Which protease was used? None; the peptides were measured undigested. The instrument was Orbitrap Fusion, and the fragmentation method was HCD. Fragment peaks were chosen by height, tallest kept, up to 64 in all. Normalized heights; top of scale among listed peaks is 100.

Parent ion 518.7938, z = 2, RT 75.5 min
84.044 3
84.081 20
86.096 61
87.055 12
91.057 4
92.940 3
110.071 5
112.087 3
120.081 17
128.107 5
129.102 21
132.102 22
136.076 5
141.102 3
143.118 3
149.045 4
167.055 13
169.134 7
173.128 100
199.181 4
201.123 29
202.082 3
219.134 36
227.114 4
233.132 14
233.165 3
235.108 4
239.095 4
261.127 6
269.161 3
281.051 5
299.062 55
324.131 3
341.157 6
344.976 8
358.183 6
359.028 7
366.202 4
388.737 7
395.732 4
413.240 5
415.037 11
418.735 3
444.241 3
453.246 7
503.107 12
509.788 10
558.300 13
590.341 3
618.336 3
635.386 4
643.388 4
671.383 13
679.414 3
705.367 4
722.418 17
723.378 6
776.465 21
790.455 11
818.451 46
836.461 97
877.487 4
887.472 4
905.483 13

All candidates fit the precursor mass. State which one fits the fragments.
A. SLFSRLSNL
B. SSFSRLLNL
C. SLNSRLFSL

Chosen: C (SLNSRLFSL).

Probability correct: 99%
Peaks accounted for: 86.096 [immonium L/I], 87.055 [immonium N], 112.087 [immonium R-NH3], 120.081 [immonium F], 132.102 [y1], 173.128 [a2], 201.123 [b2], 202.082 [int(NS)], 219.134 [y2], 235.108 [int(FS)], 358.183 [int(NSR)], 366.202 [y3], 418.735 [y7^2+], 444.241 [b8-H2O^2+], 453.246 [b8^2+], 509.788 [p-H2O^2+], 558.300 [b5], 635.386 [y5], 643.388 [a6], 671.383 [b6], 722.418 [y6], 790.455 [a7], 818.451 [b7], 836.461 [y7], 877.487 [a8], 887.472 [b8-H2O], 905.483 [b8]